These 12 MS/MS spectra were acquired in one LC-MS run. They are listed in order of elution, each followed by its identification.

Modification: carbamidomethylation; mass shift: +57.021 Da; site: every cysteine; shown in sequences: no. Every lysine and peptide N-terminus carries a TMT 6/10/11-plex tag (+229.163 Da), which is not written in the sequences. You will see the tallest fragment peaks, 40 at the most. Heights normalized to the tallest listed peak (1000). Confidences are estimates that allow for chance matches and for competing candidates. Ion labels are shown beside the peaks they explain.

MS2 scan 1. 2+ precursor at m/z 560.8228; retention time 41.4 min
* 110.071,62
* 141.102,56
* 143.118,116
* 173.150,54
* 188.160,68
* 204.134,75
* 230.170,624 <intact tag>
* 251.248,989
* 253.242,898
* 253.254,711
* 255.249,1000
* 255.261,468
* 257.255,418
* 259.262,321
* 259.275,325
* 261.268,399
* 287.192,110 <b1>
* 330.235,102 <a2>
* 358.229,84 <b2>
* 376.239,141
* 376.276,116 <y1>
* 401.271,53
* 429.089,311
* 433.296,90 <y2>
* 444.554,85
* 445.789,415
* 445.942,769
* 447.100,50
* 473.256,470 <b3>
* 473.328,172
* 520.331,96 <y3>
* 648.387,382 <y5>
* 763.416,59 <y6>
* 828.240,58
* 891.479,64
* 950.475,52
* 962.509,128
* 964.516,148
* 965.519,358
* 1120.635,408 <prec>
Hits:
#1 GADGASGK (prob. 0.90)
Intensity explained: 22%; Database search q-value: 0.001

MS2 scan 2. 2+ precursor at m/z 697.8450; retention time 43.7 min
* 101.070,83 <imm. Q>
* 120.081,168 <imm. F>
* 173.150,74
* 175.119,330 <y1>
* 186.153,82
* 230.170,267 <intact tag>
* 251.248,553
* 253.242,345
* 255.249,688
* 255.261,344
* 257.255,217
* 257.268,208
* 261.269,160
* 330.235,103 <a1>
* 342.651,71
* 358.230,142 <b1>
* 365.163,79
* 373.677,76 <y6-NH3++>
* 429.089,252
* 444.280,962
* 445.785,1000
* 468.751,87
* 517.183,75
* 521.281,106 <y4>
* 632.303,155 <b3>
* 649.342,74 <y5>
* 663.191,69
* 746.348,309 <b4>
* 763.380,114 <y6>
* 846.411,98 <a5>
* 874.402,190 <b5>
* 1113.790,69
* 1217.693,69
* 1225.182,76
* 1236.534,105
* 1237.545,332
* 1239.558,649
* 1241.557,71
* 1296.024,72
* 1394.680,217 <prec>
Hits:
#1 QCNNQAFQR (prob. 0.99)
Intensity explained: 27%; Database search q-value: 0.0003

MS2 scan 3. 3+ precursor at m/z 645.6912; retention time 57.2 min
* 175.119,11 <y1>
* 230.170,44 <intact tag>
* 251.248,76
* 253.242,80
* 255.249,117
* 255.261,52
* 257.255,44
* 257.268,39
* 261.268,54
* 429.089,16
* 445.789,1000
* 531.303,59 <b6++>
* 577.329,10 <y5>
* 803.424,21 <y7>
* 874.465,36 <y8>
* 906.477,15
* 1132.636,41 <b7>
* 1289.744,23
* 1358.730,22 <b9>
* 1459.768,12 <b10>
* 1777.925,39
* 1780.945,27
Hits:
#1 SKNSADAPETITSR (prob. 0.90)
Intensity explained: 14%; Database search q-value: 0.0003

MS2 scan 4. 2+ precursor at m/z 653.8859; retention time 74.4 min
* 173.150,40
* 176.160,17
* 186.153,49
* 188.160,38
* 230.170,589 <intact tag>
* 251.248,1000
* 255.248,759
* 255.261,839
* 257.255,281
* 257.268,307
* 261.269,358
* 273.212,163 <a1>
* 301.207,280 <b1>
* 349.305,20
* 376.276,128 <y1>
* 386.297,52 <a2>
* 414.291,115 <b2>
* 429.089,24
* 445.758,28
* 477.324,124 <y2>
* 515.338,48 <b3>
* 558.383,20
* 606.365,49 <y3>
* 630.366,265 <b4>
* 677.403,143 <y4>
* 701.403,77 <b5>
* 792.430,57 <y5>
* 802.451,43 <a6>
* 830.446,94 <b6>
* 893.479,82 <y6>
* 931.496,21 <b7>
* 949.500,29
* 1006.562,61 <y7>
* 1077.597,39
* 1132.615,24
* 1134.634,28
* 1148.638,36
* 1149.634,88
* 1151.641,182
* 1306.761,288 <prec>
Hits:
#1 ALTDAETK (prob. 0.99)
Intensity explained: 39%; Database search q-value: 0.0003

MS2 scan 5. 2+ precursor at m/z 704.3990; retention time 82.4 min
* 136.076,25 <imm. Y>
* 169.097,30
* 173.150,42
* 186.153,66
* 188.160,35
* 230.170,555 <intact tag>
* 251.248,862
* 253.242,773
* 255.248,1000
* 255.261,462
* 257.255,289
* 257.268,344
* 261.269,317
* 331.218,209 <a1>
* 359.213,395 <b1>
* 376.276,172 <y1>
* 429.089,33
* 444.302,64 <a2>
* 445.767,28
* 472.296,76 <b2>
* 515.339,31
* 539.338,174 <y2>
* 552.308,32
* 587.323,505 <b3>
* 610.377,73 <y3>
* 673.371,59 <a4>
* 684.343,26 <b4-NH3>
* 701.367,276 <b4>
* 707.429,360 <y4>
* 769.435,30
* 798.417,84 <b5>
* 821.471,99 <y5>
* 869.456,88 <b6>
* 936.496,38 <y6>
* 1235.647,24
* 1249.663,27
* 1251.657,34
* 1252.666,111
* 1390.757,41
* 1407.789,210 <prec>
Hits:
#1 EIDNPAYK (prob. 0.99)
Intensity explained: 43%; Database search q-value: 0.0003

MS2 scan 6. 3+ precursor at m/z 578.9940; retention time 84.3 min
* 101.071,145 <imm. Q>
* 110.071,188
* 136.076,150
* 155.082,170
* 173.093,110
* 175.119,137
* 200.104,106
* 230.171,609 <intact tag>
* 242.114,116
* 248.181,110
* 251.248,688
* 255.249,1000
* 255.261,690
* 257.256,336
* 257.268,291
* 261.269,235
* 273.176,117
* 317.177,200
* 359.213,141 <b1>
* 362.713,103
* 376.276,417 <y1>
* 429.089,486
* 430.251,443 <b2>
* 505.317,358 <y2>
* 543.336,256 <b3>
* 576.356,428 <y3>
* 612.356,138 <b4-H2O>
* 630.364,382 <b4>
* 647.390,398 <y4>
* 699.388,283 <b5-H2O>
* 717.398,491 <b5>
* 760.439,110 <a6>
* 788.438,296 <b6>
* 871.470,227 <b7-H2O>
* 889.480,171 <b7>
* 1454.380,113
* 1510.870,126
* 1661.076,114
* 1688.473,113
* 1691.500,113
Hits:
#1 EALSSATAQAAEK (prob. 0.99)
Intensity explained: 48%; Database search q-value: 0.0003

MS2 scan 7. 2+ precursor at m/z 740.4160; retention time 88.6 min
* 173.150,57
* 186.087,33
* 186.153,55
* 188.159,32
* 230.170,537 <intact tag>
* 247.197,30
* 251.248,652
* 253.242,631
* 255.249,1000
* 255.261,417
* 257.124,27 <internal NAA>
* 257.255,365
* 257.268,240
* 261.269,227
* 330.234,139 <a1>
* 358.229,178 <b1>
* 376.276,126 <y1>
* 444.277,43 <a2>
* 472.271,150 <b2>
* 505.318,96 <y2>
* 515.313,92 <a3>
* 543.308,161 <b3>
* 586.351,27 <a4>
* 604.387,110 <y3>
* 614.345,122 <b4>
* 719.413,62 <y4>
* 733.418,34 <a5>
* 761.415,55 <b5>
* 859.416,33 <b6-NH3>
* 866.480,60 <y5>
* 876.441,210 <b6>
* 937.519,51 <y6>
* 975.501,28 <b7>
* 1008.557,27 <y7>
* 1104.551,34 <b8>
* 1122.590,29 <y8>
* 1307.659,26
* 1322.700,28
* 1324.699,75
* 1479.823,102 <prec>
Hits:
#1 QNAAFDVEK (prob. 0.99)
Intensity explained: 40%; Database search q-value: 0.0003

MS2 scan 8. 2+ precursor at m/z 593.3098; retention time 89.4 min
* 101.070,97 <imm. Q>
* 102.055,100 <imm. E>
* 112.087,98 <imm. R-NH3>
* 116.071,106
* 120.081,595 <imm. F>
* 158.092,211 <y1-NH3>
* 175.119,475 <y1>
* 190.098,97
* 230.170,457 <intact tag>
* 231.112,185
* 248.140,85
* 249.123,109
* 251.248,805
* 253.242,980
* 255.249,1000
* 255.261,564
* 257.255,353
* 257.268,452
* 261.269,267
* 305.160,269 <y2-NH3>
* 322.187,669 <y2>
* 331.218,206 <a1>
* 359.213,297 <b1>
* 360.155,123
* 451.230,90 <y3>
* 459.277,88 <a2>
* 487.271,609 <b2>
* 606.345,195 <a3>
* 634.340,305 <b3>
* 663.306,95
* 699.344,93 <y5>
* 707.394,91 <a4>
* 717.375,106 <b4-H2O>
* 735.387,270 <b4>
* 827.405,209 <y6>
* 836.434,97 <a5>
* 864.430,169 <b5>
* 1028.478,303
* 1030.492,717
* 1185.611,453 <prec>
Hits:
#1 EQFTEFR (prob. 0.99)
Intensity explained: 50%; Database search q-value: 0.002

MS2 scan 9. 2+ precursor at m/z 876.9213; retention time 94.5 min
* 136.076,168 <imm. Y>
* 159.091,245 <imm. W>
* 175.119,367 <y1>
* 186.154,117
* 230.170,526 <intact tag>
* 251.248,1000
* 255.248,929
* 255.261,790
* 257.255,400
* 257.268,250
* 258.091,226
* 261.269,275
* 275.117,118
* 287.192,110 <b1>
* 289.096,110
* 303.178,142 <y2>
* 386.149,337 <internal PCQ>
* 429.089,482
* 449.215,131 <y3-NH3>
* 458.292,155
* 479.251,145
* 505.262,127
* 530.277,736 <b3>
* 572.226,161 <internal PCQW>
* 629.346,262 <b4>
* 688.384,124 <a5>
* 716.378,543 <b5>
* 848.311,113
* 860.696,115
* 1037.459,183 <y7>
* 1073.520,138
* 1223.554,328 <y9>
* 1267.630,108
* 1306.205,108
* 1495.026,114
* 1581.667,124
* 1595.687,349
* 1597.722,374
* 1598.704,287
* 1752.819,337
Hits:
#1 GQDVSPCQWYQR (prob. 0.99)
Intensity explained: 37%; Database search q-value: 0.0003

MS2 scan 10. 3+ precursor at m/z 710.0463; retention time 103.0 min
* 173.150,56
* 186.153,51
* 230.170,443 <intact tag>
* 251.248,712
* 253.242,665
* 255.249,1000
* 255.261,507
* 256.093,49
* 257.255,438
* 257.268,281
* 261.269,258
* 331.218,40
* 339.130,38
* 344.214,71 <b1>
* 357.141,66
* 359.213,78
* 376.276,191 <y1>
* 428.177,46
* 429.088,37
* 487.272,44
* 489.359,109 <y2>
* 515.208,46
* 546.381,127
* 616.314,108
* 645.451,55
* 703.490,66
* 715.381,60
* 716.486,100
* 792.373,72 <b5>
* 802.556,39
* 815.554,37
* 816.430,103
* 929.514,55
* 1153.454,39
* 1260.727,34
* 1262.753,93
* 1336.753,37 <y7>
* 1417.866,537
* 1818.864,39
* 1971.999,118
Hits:
#1 NFGEDMDDEKLK (prob. 0.90)
Intensity explained: 13%; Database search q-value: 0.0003
Probably co-isolated: EQEVTLLK (2+), giving b2 487.272, b3 616.314, y4 703.490, b4 715.381, y5 802.556, b5 816.430, b6 929.514

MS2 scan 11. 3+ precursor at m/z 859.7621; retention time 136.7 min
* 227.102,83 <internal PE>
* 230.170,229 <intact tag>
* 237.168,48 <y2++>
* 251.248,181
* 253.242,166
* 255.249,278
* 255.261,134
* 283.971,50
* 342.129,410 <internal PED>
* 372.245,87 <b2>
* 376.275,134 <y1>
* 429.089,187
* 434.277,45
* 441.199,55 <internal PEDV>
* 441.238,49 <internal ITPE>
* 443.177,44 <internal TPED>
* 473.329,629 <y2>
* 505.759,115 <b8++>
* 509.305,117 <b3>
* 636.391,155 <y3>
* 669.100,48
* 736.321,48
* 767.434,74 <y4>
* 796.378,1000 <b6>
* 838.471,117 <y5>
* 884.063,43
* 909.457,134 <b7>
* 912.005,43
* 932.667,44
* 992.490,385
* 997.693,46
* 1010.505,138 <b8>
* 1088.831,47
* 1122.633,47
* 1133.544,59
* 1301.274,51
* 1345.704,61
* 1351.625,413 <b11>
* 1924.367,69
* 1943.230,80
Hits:
#1 AAHGDDITPEDVMSAAMYPK (prob. 0.99)
Intensity explained: 66%; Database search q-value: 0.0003

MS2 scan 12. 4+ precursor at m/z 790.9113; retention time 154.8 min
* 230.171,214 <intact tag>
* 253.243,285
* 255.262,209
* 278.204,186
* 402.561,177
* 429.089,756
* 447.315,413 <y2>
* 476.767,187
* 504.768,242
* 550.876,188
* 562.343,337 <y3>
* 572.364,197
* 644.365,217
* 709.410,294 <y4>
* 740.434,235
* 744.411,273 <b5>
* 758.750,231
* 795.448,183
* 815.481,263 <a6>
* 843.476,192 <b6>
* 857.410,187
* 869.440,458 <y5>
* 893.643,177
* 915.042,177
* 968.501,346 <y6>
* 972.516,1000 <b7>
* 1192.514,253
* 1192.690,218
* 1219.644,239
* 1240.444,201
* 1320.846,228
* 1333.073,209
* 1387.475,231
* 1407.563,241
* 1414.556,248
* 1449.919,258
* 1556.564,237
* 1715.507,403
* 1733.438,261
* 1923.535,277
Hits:
#1 VDATQVEVNPLGETPEGQVVCFDAK (prob. 0.90)
Intensity explained: 34%; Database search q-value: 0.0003

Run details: Organism: Cyprinodon variegatus. The sample: run type: fraction series; material: liver; sex: male; TMT mix: 5 ethinyl estradiol 100 ng/L pools and 5 solvent control (DMSO) pools; time: 7 days exposure. Proteolysis: trypsin. Spectrometer: LTQ Orbitrap Elite.